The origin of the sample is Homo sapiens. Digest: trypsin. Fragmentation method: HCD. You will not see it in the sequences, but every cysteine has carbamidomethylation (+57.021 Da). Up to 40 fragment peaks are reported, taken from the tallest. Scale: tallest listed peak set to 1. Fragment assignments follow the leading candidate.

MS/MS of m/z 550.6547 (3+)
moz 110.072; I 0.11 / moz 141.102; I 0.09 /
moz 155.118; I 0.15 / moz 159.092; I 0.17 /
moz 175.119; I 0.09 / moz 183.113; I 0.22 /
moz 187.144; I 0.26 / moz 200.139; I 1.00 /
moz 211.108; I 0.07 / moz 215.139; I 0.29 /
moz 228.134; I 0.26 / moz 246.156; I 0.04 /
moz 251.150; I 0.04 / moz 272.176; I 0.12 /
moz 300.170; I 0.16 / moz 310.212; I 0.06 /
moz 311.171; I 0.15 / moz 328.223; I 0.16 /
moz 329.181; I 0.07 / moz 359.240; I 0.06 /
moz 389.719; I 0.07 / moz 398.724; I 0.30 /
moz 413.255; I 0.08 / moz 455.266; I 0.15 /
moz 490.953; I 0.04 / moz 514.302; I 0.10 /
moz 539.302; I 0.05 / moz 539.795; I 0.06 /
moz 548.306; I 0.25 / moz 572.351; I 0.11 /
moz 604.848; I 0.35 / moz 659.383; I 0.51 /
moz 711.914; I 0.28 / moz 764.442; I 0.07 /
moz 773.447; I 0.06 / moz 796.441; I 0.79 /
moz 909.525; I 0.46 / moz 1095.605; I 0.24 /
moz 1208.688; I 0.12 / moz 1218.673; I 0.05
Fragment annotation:
110.072	immonium H
159.092	immonium W
175.119	y1
187.144	internal-LT-CO
200.139	a2
211.108	b2-NH3
215.139	internal-LT
228.134	b2
246.156	y2
251.150	internal-LH
272.176	internal-LW-CO
300.170	internal-LW
310.212	internal-LTI-H2O
311.171	b3-H2O
328.223	internal-LTI
329.181	b3
359.240	y3
389.719	y7-H2O^2
398.724	y7^2
413.255	internal-ILW
455.266	y8^2
514.302	internal-TILW
539.302	y9-H2O^2
548.306	y9^2
572.351	y5
604.848	y10^2
659.383	y6
711.914	y12^2
796.441	y7
909.525	y8
1095.605	y9
1208.688	y10
ID: NLTILWLHSNVLAR [very strong]
PTMs: none
Chemical formula: C76H124N22O19
Calculated mass: 1648.9413 Da
Precursor mass error: +0.6 ppm
Bonds covered: 11 of 13
Protein match: Reticulon-4 receptor (RTN4R, Q9BZR6)
Protein positions: 82-95
Species: Homo sapiens
Neutral mass: 1648.942 Da
Stretches of unproven order: N1-L2, N10-V11